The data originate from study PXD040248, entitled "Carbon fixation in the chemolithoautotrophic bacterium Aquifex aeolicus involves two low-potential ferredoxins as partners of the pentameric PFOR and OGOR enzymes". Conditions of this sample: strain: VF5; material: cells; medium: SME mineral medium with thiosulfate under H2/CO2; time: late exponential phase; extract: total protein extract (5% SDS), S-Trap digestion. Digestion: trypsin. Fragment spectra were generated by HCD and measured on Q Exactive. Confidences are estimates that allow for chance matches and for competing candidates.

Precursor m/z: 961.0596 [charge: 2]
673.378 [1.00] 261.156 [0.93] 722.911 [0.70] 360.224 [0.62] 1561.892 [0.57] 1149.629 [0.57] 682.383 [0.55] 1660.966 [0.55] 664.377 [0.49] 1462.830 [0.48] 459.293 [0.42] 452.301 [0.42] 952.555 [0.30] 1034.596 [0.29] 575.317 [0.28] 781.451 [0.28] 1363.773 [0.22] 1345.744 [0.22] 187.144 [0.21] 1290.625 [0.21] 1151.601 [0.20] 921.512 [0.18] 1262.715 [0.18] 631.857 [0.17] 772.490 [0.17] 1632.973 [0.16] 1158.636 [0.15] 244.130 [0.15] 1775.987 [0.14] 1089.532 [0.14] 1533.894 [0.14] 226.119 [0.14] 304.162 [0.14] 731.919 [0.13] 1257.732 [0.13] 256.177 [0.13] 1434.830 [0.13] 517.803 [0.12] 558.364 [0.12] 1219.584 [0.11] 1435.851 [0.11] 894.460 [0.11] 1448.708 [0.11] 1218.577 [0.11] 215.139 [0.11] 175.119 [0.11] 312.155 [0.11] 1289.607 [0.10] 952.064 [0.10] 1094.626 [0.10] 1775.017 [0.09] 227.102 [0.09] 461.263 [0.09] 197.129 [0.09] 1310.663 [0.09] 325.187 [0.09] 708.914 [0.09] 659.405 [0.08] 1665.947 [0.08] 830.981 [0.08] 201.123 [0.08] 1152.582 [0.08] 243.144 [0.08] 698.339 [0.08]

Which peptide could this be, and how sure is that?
{"RVPVPDGSLIDLTVVVNK": 0.99}

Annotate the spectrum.
187.144 internal LT-CO, 197.129 internal VP, 201.123 internal SL, 215.139 internal LT, 243.144 y2-H2O, 244.130 y2-NH3, 256.177 b2, 261.156 y2, 312.155 internal VPD, 360.224 y3, 452.301 b4, 459.293 y4, 461.263 b9 2+, 517.803 b10 2+, 558.364 y5, 575.317 b11 2+, 631.857 b12 2+, 659.405 y6, 664.377 b6, 673.378 b13-H2O 2+, 682.383 b13 2+, 722.911 b14-H2O 2+, 731.919 b14 2+, 772.490 y7, 781.451 b15 2+, 830.981 b16 2+, 921.512 b9, 952.064 p-H2O 2+, 952.555 p-NH3 2+, 1034.596 b10, 1149.629 b11, 1257.732 y12, 1262.715 b12, 1345.744 b13-H2O, 1363.773 b13, 1434.830 a14, 1462.830 b14, 1533.894 a15, 1561.892 b15, 1632.973 a16, 1660.966 b16, 1665.947 y16, 1775.017 b17